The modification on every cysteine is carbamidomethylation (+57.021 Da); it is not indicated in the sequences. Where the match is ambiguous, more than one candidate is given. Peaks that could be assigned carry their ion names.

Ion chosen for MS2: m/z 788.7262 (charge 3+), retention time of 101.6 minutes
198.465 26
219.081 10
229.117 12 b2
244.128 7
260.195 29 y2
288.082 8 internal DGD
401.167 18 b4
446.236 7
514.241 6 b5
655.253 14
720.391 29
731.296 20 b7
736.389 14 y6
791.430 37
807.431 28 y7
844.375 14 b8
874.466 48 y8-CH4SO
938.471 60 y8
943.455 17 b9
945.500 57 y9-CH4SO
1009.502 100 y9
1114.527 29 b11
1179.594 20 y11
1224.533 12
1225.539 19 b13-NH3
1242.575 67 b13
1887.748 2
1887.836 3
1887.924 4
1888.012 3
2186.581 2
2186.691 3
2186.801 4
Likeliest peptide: LDGDIGCLVNGAGLAMATM[Oxidation]DIIK, 70%; or LDGDIGCLVNGAGLAM[Oxidation]ATMDIIK, 25%

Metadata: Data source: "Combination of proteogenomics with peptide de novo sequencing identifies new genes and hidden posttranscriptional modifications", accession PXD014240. Sample species: Sordaria macrospora. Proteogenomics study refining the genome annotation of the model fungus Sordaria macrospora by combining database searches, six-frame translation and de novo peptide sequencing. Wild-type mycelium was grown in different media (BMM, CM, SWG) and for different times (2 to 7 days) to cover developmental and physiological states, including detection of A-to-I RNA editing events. Experimental condition: strain: R19027 (wild type); genotype: wild type; genome: PRJNA391581; material: mycelium; time: 7 days; medium: BMM liquid medium; method: trypsin digestion, pH 8. Proteolytic enzyme: trypsin.